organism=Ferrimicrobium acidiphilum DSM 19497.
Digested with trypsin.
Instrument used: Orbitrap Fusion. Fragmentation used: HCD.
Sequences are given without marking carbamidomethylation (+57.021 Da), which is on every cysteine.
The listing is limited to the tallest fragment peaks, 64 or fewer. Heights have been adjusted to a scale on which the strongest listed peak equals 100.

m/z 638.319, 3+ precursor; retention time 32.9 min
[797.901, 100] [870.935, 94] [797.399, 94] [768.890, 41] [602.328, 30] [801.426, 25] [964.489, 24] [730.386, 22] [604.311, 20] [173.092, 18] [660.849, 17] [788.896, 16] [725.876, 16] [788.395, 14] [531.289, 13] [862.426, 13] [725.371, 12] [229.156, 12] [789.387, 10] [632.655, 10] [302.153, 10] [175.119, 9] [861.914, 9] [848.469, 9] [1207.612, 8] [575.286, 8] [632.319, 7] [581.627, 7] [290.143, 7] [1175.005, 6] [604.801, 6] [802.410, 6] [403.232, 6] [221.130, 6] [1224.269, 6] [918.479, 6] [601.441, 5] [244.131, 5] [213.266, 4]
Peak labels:
y1 175.119
y2 290.143
y3 403.232
y4 531.289
y5 602.328
y6 730.386
y7 801.426
y8 964.489
y10 1207.612
y10++ 604.311
y11++ 660.849
y12++ 725.371
y13++ 768.890
y14++ 797.399
y15++ 870.935
b2 173.092
y14-H2O++ 788.395
y14-NH3++ 788.896
y15-NH3++ 862.426
b3-H2O 302.153
p-H2O+++ 632.319
int(DK) 244.131
p-H2O+++ 13C 632.655
y12++ 13C 725.876
y14++ 13C 797.901
Ranked matches:
  ATFGSELDKYAQAQLDR (high, 99%)
Modified residues: none | Calculated mass: 1911.9327 Da | Share of listed intensity explained: 86% | Bond coverage: 14 of 16 | From protein: ATP synthase subunit alpha (atpA, A0A0D8FX63) | Position in protein: 400-416 | Measured neutral mass: 1911.935 Da | Specificity: one end was not made by the enzyme | Residues whose order the peaks leave open: A1-T2, D8-K9